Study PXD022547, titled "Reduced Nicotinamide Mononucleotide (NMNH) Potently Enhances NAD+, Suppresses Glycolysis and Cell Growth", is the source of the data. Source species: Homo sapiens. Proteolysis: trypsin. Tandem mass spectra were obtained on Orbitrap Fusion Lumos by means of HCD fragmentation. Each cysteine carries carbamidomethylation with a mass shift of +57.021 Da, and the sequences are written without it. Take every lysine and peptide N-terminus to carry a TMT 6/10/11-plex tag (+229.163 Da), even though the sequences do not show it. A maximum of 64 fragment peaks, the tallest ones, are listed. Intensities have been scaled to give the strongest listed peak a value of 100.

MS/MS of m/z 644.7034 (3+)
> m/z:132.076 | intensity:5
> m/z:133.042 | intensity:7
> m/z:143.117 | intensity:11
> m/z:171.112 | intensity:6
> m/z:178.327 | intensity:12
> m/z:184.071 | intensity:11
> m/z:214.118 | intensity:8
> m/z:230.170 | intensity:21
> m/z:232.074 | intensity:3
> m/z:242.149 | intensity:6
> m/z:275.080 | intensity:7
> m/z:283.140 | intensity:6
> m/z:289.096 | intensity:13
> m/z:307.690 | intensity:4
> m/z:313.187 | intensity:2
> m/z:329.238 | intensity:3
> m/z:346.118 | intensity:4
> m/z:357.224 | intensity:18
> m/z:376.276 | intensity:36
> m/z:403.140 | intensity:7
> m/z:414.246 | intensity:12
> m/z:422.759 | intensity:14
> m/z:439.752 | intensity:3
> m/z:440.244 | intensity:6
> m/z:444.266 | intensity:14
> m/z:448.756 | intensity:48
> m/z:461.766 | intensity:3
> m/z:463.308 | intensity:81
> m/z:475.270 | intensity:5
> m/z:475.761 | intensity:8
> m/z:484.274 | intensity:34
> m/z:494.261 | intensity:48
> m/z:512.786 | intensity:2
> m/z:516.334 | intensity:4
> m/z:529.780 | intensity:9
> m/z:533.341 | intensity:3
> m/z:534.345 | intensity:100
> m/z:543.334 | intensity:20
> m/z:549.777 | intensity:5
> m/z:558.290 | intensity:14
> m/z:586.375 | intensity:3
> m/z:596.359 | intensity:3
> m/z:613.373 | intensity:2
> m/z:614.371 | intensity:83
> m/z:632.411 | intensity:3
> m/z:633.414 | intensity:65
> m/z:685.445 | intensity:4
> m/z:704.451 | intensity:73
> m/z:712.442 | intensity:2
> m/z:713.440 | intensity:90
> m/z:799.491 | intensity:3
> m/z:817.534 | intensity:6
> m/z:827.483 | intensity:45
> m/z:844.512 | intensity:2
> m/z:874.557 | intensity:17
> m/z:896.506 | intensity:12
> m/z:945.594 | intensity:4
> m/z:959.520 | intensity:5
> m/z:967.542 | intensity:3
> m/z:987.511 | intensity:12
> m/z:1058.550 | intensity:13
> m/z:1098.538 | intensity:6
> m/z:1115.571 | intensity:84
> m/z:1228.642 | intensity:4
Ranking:
1. VDVAVNCAGIAVASK - 99%
Modified residues: only the fixed ones | Chemical formula: C78[13C]8H148N20[15N]2O25S | Mass error: -1.7 ppm | Cleavages seen: 14 of 14 | Protein's organism: Homo sapiens | Neutral mass: 1931.088 Da | Order not shown by the fragments: none
Identified fragments: 376.276: y1 | 463.308: y2 | 534.345: y3 | 633.414: y4 | 704.451: y5 | 817.534: y6 | 874.557: y7 | 945.594: y8 | 329.238: b1 | 444.266: b2 | 543.334: b3 | 614.371: b4 | 713.440: b5 | 827.483: b6 | 987.511: b7 | 1058.550: b8 | 1115.571: b9 | 516.334: y3-H2O | 596.359: b4-H2O | 1098.538: b9-NH3 | 586.375: a4 | 685.445: a5 | 799.491: a6 | 959.520: a7 | 143.117: int VA-CO | 171.112: int VA | 214.118: int VN | 232.074: int CA | 242.149: int AGI | 275.080: int NC | 289.096: int CAG | 313.187: int AGIA | 346.118: int NCA | 403.140: int NCAG | 133.042: imm(C(cam)) | 230.170: intact tag